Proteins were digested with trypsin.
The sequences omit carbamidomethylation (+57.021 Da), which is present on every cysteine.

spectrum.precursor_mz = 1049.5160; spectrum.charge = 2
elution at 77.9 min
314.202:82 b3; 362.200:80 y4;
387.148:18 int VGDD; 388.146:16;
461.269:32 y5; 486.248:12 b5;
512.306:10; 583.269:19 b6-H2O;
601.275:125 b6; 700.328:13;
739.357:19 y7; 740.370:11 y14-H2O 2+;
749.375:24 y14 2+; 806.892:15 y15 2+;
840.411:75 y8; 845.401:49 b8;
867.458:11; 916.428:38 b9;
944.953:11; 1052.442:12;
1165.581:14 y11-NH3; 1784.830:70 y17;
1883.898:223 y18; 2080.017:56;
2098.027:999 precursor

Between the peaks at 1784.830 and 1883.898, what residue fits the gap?
Taking the difference yields 99.068, in agreement with valine (V), residue mass 99.068.

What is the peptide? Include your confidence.
TIVGDDPFAQTITDYVSAGK - 0.99

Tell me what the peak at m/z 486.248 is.
At m/z 486.248 the ion is b5, which denotes the first 5 residues (TIVGD), charge 1+.

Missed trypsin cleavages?
The peptide contains none.

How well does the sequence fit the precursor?
Compared with the calculated m/z (1049.5206), the error amounts to -4.4 ppm.

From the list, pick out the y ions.
y4, y5, y7, y8, y14, y15, y17 and y18.